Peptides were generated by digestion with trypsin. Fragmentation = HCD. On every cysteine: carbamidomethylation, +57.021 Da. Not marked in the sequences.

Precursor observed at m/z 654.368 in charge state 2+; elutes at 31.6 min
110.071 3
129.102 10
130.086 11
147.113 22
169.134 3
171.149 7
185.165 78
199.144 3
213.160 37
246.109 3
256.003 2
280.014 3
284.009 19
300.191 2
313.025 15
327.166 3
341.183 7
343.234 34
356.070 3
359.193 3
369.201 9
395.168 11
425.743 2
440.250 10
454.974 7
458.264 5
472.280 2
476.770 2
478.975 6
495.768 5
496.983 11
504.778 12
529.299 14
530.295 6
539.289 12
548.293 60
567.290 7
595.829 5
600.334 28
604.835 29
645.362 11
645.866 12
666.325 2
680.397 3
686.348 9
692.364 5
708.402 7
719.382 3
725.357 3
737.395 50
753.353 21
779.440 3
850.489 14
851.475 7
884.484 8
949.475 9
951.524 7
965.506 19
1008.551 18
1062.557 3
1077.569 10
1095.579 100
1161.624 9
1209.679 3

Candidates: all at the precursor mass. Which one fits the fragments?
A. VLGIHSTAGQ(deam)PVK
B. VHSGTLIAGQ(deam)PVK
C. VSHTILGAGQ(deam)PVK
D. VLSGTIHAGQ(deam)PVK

Answer: D
b and y ions that find a matching peak: 14 for A, 11 for B, 11 for C and 22 for D.

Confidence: firm, 99%
Marked peaks:
110.071 imm(H)
129.102 y1-H2O
130.086 y1-NH3
147.113 y1
185.165 a2
213.160 b2
246.109 int(SGT)
300.191 b3
343.234 y3
359.193 int(LSGT)
369.201 y7++
395.168 int(HAGQ(deam))
425.743 y8++
440.250 b5-H2O
458.264 b5
472.280 y4
495.768 y10-H2O++
504.778 y10++
529.299 y5
539.289 y11-H2O++
548.293 y11++
595.829 y12-H2O++
600.334 y6
604.835 y12++
645.362 p-H2O++
645.866 p-H2O++ 13C
708.402 b7
737.395 y7
779.440 b8
951.524 y9
965.506 b10
1008.551 y10
1062.557 b11
1077.569 y11-H2O
1095.579 y11
1161.624 b12